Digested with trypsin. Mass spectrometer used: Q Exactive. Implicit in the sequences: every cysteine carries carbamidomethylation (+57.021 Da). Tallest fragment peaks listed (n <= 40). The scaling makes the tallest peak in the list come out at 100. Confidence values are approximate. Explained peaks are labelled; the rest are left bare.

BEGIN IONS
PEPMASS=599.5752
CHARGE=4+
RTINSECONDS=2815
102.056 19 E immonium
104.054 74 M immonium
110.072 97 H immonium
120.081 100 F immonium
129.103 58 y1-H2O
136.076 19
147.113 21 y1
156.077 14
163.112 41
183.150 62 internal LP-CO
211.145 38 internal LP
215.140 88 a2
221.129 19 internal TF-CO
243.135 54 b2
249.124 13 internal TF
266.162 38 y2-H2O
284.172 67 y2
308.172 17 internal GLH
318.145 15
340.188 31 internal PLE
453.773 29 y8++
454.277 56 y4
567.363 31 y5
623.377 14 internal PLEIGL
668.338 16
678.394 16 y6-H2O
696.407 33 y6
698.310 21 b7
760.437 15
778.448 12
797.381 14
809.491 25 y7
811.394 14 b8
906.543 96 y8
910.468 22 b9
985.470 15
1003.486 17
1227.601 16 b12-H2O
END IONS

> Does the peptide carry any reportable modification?
No, none to report.

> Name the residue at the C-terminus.
Lysine, symbol K.

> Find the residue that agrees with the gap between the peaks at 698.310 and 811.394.
Difference 113.084, in line with leucine or isoleucine (L/I) (residue mass 113.084).

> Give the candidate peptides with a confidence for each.
IEGSSSHLVTFSMLPLEIGLHK
Est. probability: 99%

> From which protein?
Complement C5 (C5, A0A9L0RMF3), residues 888 to 909.

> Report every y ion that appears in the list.
y1, y2, y4, y5, y6, y7 and y8.

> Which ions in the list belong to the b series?
b2, b7, b8 and b9.